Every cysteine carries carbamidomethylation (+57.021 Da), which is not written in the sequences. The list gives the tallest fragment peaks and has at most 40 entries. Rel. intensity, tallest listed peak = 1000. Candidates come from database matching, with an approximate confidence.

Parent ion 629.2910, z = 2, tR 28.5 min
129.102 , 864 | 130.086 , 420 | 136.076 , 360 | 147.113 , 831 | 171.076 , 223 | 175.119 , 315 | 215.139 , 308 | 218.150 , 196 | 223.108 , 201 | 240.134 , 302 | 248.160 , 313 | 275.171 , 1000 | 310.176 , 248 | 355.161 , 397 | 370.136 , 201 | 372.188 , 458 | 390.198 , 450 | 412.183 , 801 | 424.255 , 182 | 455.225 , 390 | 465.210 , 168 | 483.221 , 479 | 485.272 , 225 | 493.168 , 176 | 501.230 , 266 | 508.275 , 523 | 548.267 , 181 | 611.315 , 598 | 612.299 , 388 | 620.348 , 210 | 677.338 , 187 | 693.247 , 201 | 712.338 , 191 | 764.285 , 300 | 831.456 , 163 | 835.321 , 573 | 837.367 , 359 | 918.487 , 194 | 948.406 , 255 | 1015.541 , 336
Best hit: (pyro)-QEDHAEAALYK
Match confidence: 99%
Theoretical neutral mass: 1256.5673 Da | Precursor mass error: +0.1 ppm | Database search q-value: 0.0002 | Source protein: Mast/stem cell growth factor receptor Kit (KIT, P10721) | Residues: 694-704 | Observed mass: 1256.567 Da | Order not shown by the fragments: Q1-H4, A5-E6
Peak identities:
y1-H2O: 129.102
y1: 147.113
b8: 835.321
y1-NH3: 130.086
immonium Y: 136.076
b7: 764.285
b9: 948.406
y2: 310.176
b6: 693.247
b4: 493.168

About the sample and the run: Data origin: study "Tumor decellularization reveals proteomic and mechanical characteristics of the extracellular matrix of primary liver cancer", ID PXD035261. Source organism: Homo sapiens. Digestion protease: trypsin. The spectra come from Orbitrap Fusion Lumos, and fragmentation was by HCD.